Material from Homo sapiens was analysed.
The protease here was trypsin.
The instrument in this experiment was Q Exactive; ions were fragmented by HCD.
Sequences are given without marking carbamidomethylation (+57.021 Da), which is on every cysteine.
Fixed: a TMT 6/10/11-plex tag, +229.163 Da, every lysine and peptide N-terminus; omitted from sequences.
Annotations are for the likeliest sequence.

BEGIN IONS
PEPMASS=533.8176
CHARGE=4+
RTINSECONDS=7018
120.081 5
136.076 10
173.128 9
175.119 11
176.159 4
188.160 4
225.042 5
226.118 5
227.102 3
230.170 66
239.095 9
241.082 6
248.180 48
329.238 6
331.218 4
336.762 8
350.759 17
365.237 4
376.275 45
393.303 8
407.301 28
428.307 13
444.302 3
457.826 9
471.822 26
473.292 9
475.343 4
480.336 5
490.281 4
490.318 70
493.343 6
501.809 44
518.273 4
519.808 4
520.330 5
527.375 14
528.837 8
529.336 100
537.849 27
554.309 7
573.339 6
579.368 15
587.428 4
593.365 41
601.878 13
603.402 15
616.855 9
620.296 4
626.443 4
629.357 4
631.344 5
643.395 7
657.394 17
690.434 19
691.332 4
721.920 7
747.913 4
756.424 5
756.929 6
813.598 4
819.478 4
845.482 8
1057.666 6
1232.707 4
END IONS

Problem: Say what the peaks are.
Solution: 230.170 -> intact tag, 350.759 -> b2²⁺, 376.275 -> y1, 407.301 -> b3²⁺, 471.822 -> b4²⁺, 473.292 -> y2-NH3, 490.318 -> y2, 520.330 -> b5-H2O²⁺, 529.336 -> b5²⁺, 587.428 -> b1, 593.365 -> b6²⁺, 603.402 -> y3, 657.394 -> b7²⁺, 690.434 -> y4, 721.920 -> b8²⁺, 756.424 -> b9-H2O²⁺, 756.929 -> b9-H2O²⁺ M+1, 813.598 -> b3, 819.478 -> y5, 1057.666 -> b5

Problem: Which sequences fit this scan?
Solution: KIIEDQQESLNK
Confidence in the match: near certain

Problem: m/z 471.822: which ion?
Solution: What appears at m/z 471.822 is b4²⁺, namely the first 4 residues (KIIE), charge 2+.

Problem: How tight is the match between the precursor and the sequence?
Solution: m/z calculated: 533.8187. Resulting error: -2.1 ppm.